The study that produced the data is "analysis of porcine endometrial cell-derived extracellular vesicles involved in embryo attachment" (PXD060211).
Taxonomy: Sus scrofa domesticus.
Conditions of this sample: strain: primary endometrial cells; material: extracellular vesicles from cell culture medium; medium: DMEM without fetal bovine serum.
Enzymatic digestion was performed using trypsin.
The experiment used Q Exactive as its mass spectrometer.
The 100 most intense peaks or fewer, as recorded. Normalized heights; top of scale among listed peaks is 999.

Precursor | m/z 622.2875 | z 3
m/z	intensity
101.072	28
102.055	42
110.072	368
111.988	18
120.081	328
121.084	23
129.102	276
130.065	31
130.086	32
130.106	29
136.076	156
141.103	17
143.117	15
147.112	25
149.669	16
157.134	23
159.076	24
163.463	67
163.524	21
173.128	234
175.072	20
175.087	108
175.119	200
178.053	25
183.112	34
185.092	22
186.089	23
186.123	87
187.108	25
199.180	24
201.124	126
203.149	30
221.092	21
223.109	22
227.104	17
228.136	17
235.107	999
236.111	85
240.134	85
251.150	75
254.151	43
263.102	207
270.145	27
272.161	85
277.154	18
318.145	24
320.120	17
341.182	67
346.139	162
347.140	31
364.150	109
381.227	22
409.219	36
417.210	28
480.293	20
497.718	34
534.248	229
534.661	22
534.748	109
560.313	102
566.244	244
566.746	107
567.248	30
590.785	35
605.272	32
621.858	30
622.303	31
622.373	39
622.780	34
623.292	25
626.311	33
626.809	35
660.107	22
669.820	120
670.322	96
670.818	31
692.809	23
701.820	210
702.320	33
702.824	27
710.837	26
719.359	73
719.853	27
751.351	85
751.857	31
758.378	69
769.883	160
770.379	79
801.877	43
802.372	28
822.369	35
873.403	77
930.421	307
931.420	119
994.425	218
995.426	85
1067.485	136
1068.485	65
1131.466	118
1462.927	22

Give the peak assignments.
- 175.119: y(1)
- 560.313: y(4)
- 822.369: y(6)
- 994.425: y(8)
- 497.718: y(8) 2+
- 1131.466: y(9)
- 566.244: y(9) 2+
- 701.820: y(12) 2+
- 751.351: y(13) 2+
- 801.877: y(14) 2+
- 263.102: b(2)
- 364.150: b(3)
- 758.378: y(6)-CH4SO
- 873.403: y(7)-CH4SO
- 930.421: y(8)-CH4SO
- 1067.485: y(9)-CH4SO
- 534.248: y(9)-CH4SO 2+
- 669.820: y(12)-CH4SO 2+
- 692.809: y(12)-H2O 2+
- 719.359: y(13)-CH4SO 2+
- 769.883: y(14)-CH4SO 2+
- 346.139: b(3)-H2O
- 235.107: a(2)
- 159.076: internal SA
- 173.128: internal TV-CO
- 183.112: internal TV-H2O
- 187.108: internal VS
- 201.124: internal TV
- 251.150: internal LH
- 254.151: internal SAL-H2O
- 272.161: internal SAL
- 409.219: internal SALH
- 101.072: Imm-Q
- 102.055: Imm-E
- 110.072: Imm-H
- 120.081: Imm-F
- 121.084: Imm-F isotope
- 236.111: a(2) isotope
- 347.140: b(3)-H2O isotope
- 534.748: y(9)-CH4SO 2+ isotope
- 566.746: y(9) 2+ isotope
- 567.248: y(9) 2+ 2nd isotope
- 670.322: y(12)-CH4SO 2+ isotope
- 670.818: y(12)-CH4SO 2+ 2nd isotope
- 702.320: y(12) 2+ isotope
- 702.824: y(12) 2+ 2nd isotope
- 751.857: y(13) 2+ isotope
- 770.379: y(14)-CH4SO 2+ isotope
- 802.372: y(14) 2+ isotope
- 931.420: y(8)-CH4SO isotope
- 995.426: y(8) isotope
- 1068.485: y(9)-CH4SO isotope

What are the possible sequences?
{"DFTVSALHGDM(ox)DQKER": "99%"}

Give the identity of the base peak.
m/z 235.107 is a(2): the first 2 residues (DF), charge 1+, minus CO.

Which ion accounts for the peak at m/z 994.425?
m/z 994.425 is y(8): the last 8 residues (GDMDQKER), charge 1+.

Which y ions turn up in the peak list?
y1, y4, y6, y8, y9, y12, y13 and y14.

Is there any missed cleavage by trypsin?
1 skipped, after K14.